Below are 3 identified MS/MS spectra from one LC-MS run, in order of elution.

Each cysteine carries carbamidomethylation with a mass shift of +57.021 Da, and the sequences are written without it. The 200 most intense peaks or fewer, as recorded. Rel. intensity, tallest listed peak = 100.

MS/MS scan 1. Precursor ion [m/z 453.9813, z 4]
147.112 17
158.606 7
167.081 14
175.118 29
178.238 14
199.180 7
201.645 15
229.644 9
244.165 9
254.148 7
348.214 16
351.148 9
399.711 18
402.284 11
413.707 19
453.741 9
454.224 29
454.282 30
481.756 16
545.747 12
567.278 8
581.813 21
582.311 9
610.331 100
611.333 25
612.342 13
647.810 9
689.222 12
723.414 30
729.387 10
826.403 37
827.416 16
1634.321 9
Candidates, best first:
1. ALRPGDLPPS(ph)PDDVKR (confidence 0.90)
Mods: phosphorylation on S10; Elemental formula: C75H126N23O27P; Protein: Tripartite motif-containing protein 3 (Trim3, Q9R1R2)
Fragment assignments:
m/z 610.33: b_6
m/z 723.41: b_7
m/z 175.12: y_1
m/z 611.33: b_6 isotope
m/z 399.71: y_7-H3PO4++
m/z 201.65: y_3++
m/z 612.34: b_6 2nd isotope
m/z 689.22: internal-PPS(ph)PDD
m/z 545.75: y_9++
m/z 402.28: y_3
m/z 729.39: y_6

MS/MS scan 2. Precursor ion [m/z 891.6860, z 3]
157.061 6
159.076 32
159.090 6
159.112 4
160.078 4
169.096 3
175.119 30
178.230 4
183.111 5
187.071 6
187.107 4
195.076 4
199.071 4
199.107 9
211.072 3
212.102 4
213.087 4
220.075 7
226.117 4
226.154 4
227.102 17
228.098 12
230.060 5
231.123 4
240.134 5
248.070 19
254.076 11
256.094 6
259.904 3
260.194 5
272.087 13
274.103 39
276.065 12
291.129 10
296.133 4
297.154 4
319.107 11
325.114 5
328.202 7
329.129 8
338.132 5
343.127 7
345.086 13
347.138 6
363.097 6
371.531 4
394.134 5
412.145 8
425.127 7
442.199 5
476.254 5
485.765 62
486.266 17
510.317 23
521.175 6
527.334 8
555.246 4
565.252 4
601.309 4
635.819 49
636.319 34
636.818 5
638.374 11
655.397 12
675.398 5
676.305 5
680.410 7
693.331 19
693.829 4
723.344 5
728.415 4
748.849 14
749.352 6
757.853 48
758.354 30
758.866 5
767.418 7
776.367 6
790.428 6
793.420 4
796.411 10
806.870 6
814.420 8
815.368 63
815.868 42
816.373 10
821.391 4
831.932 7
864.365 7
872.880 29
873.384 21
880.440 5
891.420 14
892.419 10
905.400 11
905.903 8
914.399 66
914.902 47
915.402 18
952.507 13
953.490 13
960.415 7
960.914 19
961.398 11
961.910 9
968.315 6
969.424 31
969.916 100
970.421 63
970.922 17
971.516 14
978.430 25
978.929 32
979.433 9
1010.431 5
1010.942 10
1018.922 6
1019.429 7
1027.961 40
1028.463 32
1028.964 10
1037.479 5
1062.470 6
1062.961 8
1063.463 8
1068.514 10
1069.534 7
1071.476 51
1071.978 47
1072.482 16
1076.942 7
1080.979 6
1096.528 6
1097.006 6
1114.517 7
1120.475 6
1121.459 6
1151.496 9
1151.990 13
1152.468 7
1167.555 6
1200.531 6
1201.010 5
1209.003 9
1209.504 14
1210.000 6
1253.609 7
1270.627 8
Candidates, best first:
1. SADCSVQT(ph)DDEDNADWEQPVRR (confidence 0.99)
Mods: phosphorylation on T8; Elemental formula: C103H158N33O47PS; Protein: Protein bassoon (Bsn, O88737)
Fragment assignments:
m/z 914.40: y_15-H3PO4++
m/z 815.37: y_13++
m/z 485.77: y_7++
m/z 1071.48: y_18-H3PO4++
m/z 635.82: y_10++
m/z 757.85: y_12++
m/z 914.90: y_15-H3PO4++ isotope
m/z 1071.98: y_18-H3PO4++ isotope
m/z 815.87: y_13++ isotope
m/z 1027.96: y_17-H3PO4++
m/z 274.10: b_3
m/z 636.32: y_10++ isotope
m/z 159.08: b_2
m/z 978.93: y_16-H3PO4++ isotope
m/z 1028.46: y_17-H3PO4++ isotope
m/z 758.35: y_12++ isotope
m/z 175.12: y_1
m/z 872.88: y_14++
m/z 978.43: y_16-H3PO4++
m/z 510.32: y_4-NH3
m/z 873.38: y_14++ isotope
m/z 693.33: y_11++
m/z 248.07: internal-CS
m/z 915.40: y_15-H3PO4++ 2nd isotope
m/z 486.27: y_7++ isotope
m/z 1072.48: y_18-H3PO4++ 2nd isotope
m/z 1209.50: y_20-H3PO4++ isotope
m/z 748.85: y_12-H2O++
m/z 953.49: y_7-NH3
m/z 952.51: y_7-H2O
m/z 1151.99: y_19-H3PO4++ isotope
m/z 345.09: internal-DCS-H2O
m/z 655.40: y_5
m/z 276.07: internal-DC
m/z 638.37: y_5-NH3
m/z 816.37: y_13++ 2nd isotope
m/z 1068.51: y_8-NH3
m/z 1028.96: y_17-H3PO4++ 2nd isotope
m/z 979.43: y_16-H3PO4++ 2nd isotope
m/z 1151.50: y_19-H3PO4++
m/z 1209.00: y_20-H3PO4++
m/z 329.13: internal-CSV-H2O
m/z 1270.63: y_10
m/z 767.42: y_6-NH3
m/z 328.20: y_5++
m/z 220.08: internal-CS-CO
m/z 864.37: y_14-NH3++
m/z 1076.94: y_17++
m/z 1253.61: y_10-NH3
m/z 1210.00: y_20-H3PO4++ 2nd isotope
m/z 159.09: imm. W
m/z 256.09: b_3-H2O
m/z 347.14: internal-CSV
m/z 749.35: y_12-H2O++ isotope
m/z 187.07: internal-AD
m/z 363.10: internal-DCS
m/z 1120.48: y_18++
m/z 230.06: internal-CS-H2O
m/z 636.82: y_10++ 2nd isotope
m/z 693.83: y_11++ isotope
m/z 159.11: internal-SV-CO
m/z 226.12: internal-QP
m/z 187.11: internal-SV
m/z 160.08: b_2 isotope
m/z 169.10: internal-SV-H2O

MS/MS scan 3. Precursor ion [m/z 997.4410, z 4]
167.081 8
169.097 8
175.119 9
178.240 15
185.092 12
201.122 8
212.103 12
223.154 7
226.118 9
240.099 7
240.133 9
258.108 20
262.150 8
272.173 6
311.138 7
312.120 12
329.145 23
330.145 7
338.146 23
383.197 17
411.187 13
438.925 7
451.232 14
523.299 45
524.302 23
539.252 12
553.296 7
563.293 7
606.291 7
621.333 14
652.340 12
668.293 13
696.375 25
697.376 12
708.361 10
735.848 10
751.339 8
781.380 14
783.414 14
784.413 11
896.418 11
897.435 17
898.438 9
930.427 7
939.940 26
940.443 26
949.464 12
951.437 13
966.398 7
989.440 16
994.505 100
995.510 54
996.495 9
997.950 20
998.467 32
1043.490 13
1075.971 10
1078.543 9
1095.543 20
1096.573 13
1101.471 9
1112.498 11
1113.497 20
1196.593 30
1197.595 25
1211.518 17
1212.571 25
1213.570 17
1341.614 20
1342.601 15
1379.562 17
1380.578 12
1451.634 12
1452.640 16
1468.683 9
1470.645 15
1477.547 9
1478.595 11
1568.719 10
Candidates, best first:
1. AEHLGLSGADS(ph)DEDPAKSASGGDLNGCVTTPNSPSLHSR (confidence 0.85)
Mods: phosphorylation on S11; Elemental formula: C158H253N50O67PS; Protein: Protein cordon-bleu (Cobl, Q5NBX1)
Fragment assignments:
m/z 994.51: y_9
m/z 995.51: y_9 isotope
m/z 1196.59: y_11
m/z 1197.60: y_11 isotope
m/z 696.38: y_6
m/z 338.15: b_3
m/z 1095.54: y_10
m/z 897.44: y_8
m/z 1379.56: b_14-H3PO4
m/z 383.20: b_8++
m/z 989.44: b_21-H3PO4++
m/z 451.23: b_4
m/z 783.41: y_7
m/z 621.33: b_6
m/z 781.38: y_23+++
m/z 951.44: b_10
m/z 697.38: y_6 isotope
m/z 784.41: y_7 isotope
m/z 708.36: b_7
m/z 226.12: b_4++
m/z 1078.54: y_10-NH3
m/z 898.44: y_8 isotope
m/z 1477.55: b_14
m/z 175.12: y_1
m/z 262.15: y_2
m/z 966.40: b_19++

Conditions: Taxon: Mus musculus. Conditions of this sample: strain: C57; material: sensorimotor cortex homogenate; treatment: alpha-synuclein preformed fibrils; time: 3 months post-injection; extract: phosphopeptide enrichment (PolyMAC). For digestion, trypsin was used. Recorded with HCD fragmentation (instrument: Orbitrap Fusion Lumos).